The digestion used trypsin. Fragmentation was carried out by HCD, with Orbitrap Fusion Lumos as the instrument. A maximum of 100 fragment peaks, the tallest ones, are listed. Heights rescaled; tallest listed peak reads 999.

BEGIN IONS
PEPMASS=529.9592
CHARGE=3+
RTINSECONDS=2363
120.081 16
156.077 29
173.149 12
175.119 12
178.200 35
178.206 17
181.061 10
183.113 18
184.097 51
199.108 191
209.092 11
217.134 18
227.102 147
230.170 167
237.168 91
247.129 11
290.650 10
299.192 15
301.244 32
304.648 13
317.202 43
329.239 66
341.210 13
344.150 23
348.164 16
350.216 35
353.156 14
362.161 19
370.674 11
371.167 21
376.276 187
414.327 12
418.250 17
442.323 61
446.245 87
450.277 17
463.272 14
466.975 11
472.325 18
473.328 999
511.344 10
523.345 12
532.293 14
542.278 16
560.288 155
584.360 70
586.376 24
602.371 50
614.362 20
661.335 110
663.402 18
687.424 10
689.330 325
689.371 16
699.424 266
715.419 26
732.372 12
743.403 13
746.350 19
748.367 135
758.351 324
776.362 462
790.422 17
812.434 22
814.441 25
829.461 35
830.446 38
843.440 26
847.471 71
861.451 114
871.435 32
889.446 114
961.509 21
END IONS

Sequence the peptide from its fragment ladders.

The precursor's neutral mass is 1586.856 Da, given m/z 529.9592 and charge 3+.

y ladder, starting at 19.018 for water plus a proton, read from the C-terminus:
y1 376.276: +357.258 = K(+229.16)
y2 473.328: +97.052 = P
y3 602.371: +129.043 = E
y4 699.424: +97.053 = P
Beyond the last y ion, up to the whole peptide (MH+): 888.44 = a gap, not read here

Reading from the N-terminal end, the b series starts at a proton (1.007):
b1 317.202: +316.195 = S with the terminal +229.16
b2 446.245: +129.043 = E
b3 560.288: +114.043 = N
b4 689.330: +129.042 = E
b5 776.362: +87.032 = S
b6 889.446: +113.084 = L/I

The assignment is (tmt)-SENESLPEPK(tmt), and calculation gives its mass as 1586.856 Da. The ladders do not distinguish L from I.

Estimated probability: 0.99
Fragment annotation: y(1)+ at 376.276; y(2)+ at 473.328; y(2)++ at 237.168; y(3)+ at 602.371; y(4)+ at 699.424; y(4)++ at 350.216; y(6)++ at 450.277; b(1)+ at 317.202; b(2)+ at 446.245; b(3)+ at 560.288; b(4)+ at 689.330; b(5)+ at 776.362; b(6)+ at 889.446; y(3)-H2O+ at 584.360; y(4)-H2O++ at 341.210; b(3)-H2O+ at 542.278; b(5)-H2O+ at 758.351; b(6)-H2O+ at 871.435; a(2)+ at 418.250; a(3)+ at 532.293; a(4)+ at 661.335; a(5)+ at 748.367; a(6)+ at 861.451; internal PE-CO at 199.108; internal PE-H2O at 209.092; internal PE at 227.102; whole tag at 230.170